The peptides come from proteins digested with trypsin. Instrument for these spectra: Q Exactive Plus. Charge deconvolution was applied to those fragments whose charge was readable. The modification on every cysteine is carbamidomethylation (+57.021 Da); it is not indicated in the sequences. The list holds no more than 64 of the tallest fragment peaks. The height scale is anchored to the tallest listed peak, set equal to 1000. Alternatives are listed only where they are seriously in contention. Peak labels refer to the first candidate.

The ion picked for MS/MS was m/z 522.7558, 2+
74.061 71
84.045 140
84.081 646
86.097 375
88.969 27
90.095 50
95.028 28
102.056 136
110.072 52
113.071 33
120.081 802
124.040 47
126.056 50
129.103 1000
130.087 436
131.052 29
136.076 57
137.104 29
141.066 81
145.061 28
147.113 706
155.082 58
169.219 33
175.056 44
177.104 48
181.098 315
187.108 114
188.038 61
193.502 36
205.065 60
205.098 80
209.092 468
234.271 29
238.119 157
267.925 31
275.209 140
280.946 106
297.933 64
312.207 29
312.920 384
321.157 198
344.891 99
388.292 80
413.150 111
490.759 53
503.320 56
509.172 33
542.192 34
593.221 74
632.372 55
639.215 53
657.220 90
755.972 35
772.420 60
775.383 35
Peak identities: 147.11 -> y1; 275.21 -> y2; 388.29 -> y3; 503.32 -> y4; 209.09 -> b2; 413.15 -> b4; 542.19 -> b5; 657.22 -> b6; 129.10 -> y1-H2O; 130.09 -> y1-NH3; 772.42 -> y7-CH4SO; 593.22 -> b6-CH4SO; 639.22 -> b6-H2O; 84.05 -> a1; 181.10 -> a2; 238.12 -> a3; 490.76 -> precursor-CH4SO++; 84.08 -> imm(K-NH3); 86.10 -> imm(L/I); 102.06 -> imm(E)
Best hit: (pyro)-QPGM(ox)EDLKK
P(correct): 95%
Mods: cyclisation to pyroglutamate on the N-terminus and oxidation on M4
Elemental formula: C44H73N11O16S
Monoisotopic mass: 1043.4957 Da
Precursor error: +1.2 ppm
Intensity explained: 63%
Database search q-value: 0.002